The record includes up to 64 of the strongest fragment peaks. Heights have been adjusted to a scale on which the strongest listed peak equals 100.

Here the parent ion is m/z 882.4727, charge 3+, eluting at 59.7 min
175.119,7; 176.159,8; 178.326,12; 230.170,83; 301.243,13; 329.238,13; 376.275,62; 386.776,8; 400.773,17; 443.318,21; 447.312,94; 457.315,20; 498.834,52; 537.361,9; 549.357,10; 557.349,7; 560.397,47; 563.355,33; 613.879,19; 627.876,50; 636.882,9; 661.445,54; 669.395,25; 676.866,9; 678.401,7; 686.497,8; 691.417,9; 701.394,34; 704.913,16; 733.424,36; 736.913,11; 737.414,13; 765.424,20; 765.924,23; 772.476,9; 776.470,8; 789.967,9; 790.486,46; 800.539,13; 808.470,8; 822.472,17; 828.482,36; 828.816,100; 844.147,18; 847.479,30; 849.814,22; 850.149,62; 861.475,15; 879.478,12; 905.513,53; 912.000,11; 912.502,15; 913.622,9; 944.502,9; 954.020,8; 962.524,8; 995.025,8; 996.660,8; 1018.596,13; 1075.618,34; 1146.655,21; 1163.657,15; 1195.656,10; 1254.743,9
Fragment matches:
  376.275 y1 +K(tmt)
  447.312 y2 +A
  560.397 y3 +I
  661.445 y4 +T
  790.486 y5 +E
  905.513 y6 +D
  1018.596 y7 +L
  1075.618 y8 +G
  1146.655 y9 +A
  329.238 b1 +(tmt)-V
  686.497 b2 +K(tmt)
  800.539 b3 +N
  400.773 b3++
  913.622 b4 +L
  457.315 b4++
  676.866 b7++ +T(ph)EE
  772.476 y5-H2O
  996.660 b5-H3PO4
  498.834 b5-H3PO4++
  563.355 b6-H3PO4++
  1254.743 b7-H3PO4
  627.876 b7-H3PO4++
  701.394 b8-H3PO4++
  736.913 b9-H3PO4++
  765.424 b10-H3PO4++
  879.478 b12-H3PO4++
  301.243 a1
  849.814 p-H3PO4+++
  230.170 cleaved tag
  737.414 b9-H3PO4++ isotope
  765.924 b10-H3PO4++ isotope
  850.149 p-H3PO4+++ isotope
Potential peptides:
#1 (tmt)-VK(tmt)NLT(ph)EEM(ox)AGLDETIAK(tmt) [99%]
Modifications: a TMT 6/10/11-plex tag on the N-terminus, a TMT 6/10/11-plex tag on K2, phosphorylation on T5, oxidation on M8 and a TMT 6/10/11-plex tag on K17
Intensity explained: 65%
Stretches of unproven order: T5-E7

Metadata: The biological source of the sample is Mus musculus. The sample: strain: C57BL/6J; material: quadriceps muscle; extract: TiO2 phosphopeptide enrichment (acetyl-lysine flow-through); sex: female; mixed groups: young, aged, aged + Corylin, pooled reference. Peptides were produced with trypsin as the protease. Instrument for these spectra: Orbitrap Fusion Lumos.